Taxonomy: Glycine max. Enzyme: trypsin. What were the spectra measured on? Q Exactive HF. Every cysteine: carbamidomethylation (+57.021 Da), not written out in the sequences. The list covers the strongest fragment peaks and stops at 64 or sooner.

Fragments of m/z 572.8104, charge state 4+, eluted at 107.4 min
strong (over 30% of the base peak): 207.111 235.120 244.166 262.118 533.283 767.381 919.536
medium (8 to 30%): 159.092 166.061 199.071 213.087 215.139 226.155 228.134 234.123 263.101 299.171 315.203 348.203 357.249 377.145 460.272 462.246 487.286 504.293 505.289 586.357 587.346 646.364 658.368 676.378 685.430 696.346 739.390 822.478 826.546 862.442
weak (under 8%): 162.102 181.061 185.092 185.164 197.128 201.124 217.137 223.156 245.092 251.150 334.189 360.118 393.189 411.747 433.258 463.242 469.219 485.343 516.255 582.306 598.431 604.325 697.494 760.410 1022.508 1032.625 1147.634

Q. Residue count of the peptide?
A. 21 residues in total.

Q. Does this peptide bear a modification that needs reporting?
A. Nope.

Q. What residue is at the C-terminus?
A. That is lysine (K).

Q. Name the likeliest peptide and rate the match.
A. AYPHINAINFDLPHVVATAPK [almost certain]

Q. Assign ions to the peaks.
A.
ion	m/z
a2	207.111
y2	244.166
y9	919.536
b7	767.381
PHINA internal	533.283
y6	586.357
NFD internal	377.145
y7	685.430
y2-H2O	226.155
PHI internal	348.203
INA internal	299.171
y9++	460.272
b6	696.346
y5	487.286
PHIN internal	462.246
y8	822.478
b8-H2O	862.442
y3	315.203
PHVVA internal	504.293
a7	739.390
PHINAI internal	646.364
PHV internal	334.189
b5	582.306
b4	469.219
y11	1147.634
y8++	411.747
PHVV internal	433.258
y10	1032.625
Probable co-eluting peptide: EDPDFTWEVIKPLK, 3+, precursor 572.97. Ions: y3 357.249, y4 485.343, y5 598.431, y6 697.494